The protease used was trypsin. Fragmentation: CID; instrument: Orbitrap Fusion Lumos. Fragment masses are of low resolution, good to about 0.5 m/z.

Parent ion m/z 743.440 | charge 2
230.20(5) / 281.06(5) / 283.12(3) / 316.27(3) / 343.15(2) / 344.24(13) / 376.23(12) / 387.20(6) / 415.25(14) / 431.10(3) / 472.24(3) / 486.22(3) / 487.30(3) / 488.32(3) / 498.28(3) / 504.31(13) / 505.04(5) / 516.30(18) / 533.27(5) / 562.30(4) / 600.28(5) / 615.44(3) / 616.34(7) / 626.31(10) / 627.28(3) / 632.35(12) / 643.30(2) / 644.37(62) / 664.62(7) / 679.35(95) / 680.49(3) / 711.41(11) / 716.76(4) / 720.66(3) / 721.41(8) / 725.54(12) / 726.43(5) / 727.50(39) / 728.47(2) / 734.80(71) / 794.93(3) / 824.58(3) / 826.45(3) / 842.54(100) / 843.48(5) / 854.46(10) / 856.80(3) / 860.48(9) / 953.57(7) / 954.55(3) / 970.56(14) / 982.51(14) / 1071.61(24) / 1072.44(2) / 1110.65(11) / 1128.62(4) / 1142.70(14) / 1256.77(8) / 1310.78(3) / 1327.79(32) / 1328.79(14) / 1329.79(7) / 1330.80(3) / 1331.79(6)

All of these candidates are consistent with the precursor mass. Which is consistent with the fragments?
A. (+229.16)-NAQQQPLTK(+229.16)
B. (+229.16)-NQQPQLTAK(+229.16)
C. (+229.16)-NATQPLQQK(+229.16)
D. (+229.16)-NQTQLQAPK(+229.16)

C: (+229.16)-NATQPLQQK(+229.16).

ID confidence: 99%
Assignments:
a1: 316.27
b1: 344.24
y1: 376.23
a2: 387.20
b2: 415.25
y2-NH3: 487.30
a3: 488.32
b3-H2O: 498.28
y2: 504.31
b3: 516.30
y3-NH3: 615.44
a4: 616.34
b4-H2O: 626.31
y3: 632.35
b4: 644.37
p-H2O²⁺: 734.80
y5-H2O: 824.58
a6: 826.45
y5: 842.54
y5 M+1: 843.48
b6: 854.46
y6-NH3: 953.57
y6: 970.56
b7: 982.51
y7: 1071.61
y7 M+1: 1072.44
b8: 1110.65
y8: 1142.70